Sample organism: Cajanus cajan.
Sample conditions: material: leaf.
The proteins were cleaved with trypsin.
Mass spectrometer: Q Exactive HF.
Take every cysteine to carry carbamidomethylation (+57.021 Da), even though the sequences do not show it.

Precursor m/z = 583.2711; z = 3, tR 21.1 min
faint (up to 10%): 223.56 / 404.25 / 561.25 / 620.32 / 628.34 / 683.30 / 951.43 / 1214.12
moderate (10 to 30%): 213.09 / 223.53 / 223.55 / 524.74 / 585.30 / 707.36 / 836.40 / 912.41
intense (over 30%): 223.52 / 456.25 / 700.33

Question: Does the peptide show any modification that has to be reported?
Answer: The answer is no.

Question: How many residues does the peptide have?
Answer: A total of 15 residues.

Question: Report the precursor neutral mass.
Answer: 1746.791 Da [(m/z − 1.00728) × 3].

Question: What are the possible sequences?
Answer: {"RIADEDPDESTDKEK": "99%"}

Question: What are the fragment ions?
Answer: internal DP (213.09) | y3 (404.25) | b4 (456.25) | y9^2+ (524.74) | b5 (585.30) | y5 (620.32) | b6-NH3 (683.30) | b6 (700.33) | y6 (707.36) | y7 (836.40) | b8 (912.41) | y8 (951.43)

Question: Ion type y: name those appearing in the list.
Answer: y3, y5, y6, y7, y8 and y9.